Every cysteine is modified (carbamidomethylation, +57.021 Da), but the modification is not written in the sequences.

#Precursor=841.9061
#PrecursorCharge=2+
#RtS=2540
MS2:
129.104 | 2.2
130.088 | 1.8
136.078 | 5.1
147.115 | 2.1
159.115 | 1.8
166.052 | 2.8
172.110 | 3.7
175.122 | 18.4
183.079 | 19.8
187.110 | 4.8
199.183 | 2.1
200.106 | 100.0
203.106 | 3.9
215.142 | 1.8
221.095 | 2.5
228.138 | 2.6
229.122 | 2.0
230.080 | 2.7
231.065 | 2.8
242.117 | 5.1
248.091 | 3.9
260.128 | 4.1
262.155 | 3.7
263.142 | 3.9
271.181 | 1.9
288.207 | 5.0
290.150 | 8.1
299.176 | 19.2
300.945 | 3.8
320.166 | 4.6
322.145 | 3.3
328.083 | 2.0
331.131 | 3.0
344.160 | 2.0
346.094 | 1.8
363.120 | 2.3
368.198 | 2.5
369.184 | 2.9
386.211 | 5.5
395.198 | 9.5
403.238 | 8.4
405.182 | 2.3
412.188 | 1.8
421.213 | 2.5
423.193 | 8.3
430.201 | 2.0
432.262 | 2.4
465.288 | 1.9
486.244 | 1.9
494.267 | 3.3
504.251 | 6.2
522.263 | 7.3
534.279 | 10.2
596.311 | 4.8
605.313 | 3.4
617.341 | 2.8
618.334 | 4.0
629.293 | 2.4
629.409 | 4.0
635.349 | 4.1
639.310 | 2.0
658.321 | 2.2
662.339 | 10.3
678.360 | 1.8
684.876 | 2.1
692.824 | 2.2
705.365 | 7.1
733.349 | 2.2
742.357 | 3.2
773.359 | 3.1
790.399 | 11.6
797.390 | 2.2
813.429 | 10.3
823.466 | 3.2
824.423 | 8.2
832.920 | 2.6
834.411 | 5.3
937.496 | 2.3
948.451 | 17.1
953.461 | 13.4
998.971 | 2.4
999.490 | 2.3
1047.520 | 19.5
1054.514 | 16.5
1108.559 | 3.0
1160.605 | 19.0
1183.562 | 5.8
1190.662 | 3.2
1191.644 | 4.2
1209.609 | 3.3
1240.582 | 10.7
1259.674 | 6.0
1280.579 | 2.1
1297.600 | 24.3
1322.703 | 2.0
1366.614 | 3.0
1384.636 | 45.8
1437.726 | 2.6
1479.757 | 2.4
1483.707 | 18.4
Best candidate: AQVSGGETYQQMLDR [99%]
Matched intensity: 58%; Bond coverage: 13 of 14; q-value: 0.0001; Observed mass: 1681.798 Da; Order taken from the database: A1-Q2
Ions assigned: 200.106 (b_2), 1384.636 (y_12), 1297.600 (y_11), 183.079 (b_2-NH3), 299.176 (b_3), 175.122 (y_1), 1483.707 (y_13), 1054.514 (y_8), 953.461 (y_7), 790.399 (y_6), 1240.582 (y_10), 662.339 (y_5), 534.279 (y_4), 403.238 (y_3), 290.150 (y_2), 1183.562 (y_9), 386.211 (b_4), 136.078 (immonium Y), 187.110 (internal VS), 172.110 (a_2), 742.357 (y_13++), 1366.614 (y_12-H2O), 331.131 (internal SGGE), 369.184 (b_4-NH3), 228.138 (internal QV), 368.198 (b_4-H2O), 629.293 (b_7), 692.824 (y_12++), 733.349 (y_13-H2O++), 1280.579 (b_12), 229.122 (internal LD), 271.181 (a_3), 159.115 (internal VS-CO)

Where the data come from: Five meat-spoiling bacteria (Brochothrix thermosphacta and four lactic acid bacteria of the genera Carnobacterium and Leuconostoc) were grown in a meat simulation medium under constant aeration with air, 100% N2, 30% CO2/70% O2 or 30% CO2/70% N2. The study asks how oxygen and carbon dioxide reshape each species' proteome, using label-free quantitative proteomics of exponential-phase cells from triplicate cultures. Sample details: material: bacterial cells; medium: meat simulation medium; time: exponential growth phase. Digestion of the proteins employed trypsin. Instrument: Q Exactive HF-X (fragmentation by HCD).